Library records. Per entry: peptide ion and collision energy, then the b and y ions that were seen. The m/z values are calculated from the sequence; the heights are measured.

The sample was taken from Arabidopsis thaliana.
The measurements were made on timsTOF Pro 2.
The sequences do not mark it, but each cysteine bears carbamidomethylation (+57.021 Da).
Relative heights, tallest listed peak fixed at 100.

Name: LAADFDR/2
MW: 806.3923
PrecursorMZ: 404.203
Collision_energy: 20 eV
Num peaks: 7
256.166 4 b3
371.193 5 b4
437.214 14 y3
552.241 16 y4
623.278 100 y5
633.288 4 b6
694.315 95 y6

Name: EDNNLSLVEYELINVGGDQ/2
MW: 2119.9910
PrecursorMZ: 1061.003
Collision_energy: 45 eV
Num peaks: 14
319.125 100 y3
376.146 46 y4
589.258 55 y6
673.279 55 b6
702.342 30 y7
786.363 68 b7
815.426 39 y8
885.431 22 b8
944.468 13 y9
1107.532 24 y10
1177.537 23 b10
1236.574 6 y11
1448.727 84 y13
1646.791 55 b14

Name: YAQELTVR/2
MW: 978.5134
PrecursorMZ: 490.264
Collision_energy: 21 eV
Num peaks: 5
375.235 60 y3
488.319 89 y4
617.362 54 y5
745.420 56 y6
816.457 100 y7

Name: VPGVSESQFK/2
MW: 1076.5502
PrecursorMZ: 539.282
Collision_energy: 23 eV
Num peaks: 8
254.150 73 b3
353.218 86 b4
509.272 100 y4
725.346 94 y6
784.384 70 b8
824.415 68 y7
881.436 78 y8
978.489 72 y9

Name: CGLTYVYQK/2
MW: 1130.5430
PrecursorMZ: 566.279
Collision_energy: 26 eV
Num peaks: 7
331.143 83 b3
438.235 26 y3
595.254 82 b5
700.366 54 y5
801.414 49 y6
914.498 100 y7
971.520 49 y8

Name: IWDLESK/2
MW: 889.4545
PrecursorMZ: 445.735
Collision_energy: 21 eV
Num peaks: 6
300.171 49 b2
363.187 23 y3
415.198 39 b3
476.271 50 y4
591.298 44 y5
777.378 100 y6

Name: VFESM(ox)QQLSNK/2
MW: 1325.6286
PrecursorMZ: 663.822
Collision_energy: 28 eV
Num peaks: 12
261.156 60 y2
348.188 58 y3
376.187 80 b3
461.272 95 y4
610.254 100 b5
717.389 16 y6
738.313 74 b6
866.371 58 b7
951.456 75 y8
979.455 61 b8
1066.487 29 b9
1080.499 27 y9

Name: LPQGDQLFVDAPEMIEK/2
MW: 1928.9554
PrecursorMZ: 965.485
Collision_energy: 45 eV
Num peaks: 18
389.239 100 y3
511.251 25 b5
520.280 66 y4
639.310 41 b6
649.323 71 y5
746.375 60 y6
752.394 33 b7
817.412 57 y7
932.439 59 y8
998.531 52 b9
1031.508 15 y9
1113.557 34 b10
1178.576 31 y10
1184.595 19 b11
1291.660 44 y11
1410.690 26 b13
1419.719 18 y12
1541.730 48 b14

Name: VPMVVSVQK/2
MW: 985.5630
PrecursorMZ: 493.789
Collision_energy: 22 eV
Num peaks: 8
374.240 100 y3
427.237 69 b4
461.272 93 y4
560.340 68 y5
613.338 76 b6
659.409 78 y6
790.449 25 y7
887.502 73 y8

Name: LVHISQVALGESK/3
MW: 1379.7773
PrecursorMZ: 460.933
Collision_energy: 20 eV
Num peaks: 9
234.145 34 y2
350.219 53 b3
420.209 44 y4
533.293 62 y5
604.330 62 y6
678.393 28 b6
703.398 37 y7
777.462 100 b7
848.499 20 b8

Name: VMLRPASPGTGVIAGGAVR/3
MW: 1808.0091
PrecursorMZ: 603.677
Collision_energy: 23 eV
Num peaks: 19
371.732 79 y8²⁺
455.252 42 b9²⁺
459.267 98 y5
527.804 39 y12²⁺
530.305 44 y6
534.287 36 b11²⁺
583.821 100 b12²⁺
640.363 56 b13²⁺
643.389 52 y7
668.391 23 b6
675.882 30 b14²⁺
704.392 52 b15²⁺
733.415 22 y16²⁺
742.457 35 y8
755.423 21 b7
789.957 53 y17²⁺
900.526 30 y10
957.548 32 y11
1067.567 36 b11

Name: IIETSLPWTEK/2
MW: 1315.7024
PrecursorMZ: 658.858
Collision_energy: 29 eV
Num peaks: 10
227.175 69 b2
457.266 18 b4
544.298 41 b5
657.382 58 b6
660.335 100 y5
773.419 24 y6
860.451 35 y7
961.499 36 y8
1090.542 34 y9
1203.626 24 y10

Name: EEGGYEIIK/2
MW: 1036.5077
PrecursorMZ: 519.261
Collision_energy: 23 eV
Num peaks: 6
373.281 55 y3
502.324 69 y4
665.387 35 y5
722.408 27 y6
778.325 58 b7
779.430 100 y7

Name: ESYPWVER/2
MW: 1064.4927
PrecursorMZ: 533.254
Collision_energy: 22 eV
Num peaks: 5
403.230 50 y3
589.309 4 y4
686.362 100 y5
849.425 12 y6
936.457 11 y7